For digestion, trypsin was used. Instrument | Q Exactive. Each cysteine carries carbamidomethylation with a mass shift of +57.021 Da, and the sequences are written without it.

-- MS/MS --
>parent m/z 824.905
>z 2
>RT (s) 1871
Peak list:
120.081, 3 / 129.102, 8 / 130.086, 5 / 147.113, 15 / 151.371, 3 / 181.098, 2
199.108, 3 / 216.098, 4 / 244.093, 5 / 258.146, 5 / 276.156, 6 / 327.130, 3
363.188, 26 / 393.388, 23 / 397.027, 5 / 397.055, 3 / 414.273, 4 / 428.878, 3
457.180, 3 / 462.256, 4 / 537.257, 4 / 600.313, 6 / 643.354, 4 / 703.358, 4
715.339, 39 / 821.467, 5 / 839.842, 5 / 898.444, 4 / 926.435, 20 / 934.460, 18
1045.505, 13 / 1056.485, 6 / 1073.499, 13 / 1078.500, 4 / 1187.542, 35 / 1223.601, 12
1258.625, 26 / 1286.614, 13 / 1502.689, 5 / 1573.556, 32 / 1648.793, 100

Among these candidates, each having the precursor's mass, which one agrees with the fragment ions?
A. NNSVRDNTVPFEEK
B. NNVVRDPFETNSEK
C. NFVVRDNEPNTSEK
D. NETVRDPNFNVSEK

D fits best. How many b and y ions match? 4 for A, 5 for B, 5 for C and 15 for D.

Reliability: near certain, 99%
Peak identities: 120.081 is imm(F); 129.102 is y1-H2O; 130.086 is y1-NH3; 147.113 is y1; 216.098 is a2; 244.093 is b2; 258.146 is y2-H2O; 276.156 is y2; 327.130 is b3-H2O; 363.188 is y3; 462.256 is y4; 537.257 is b9++; 600.313 is b5; 703.358 is y12++; 715.339 is b6; 898.444 is a8; 926.435 is b8; 934.460 is y8; 1045.505 is a9; 1056.485 is b9-NH3; 1073.499 is b9; 1187.542 is b10; 1258.625 is a11; 1286.614 is b11; 1502.689 is b13; 1648.793 is prec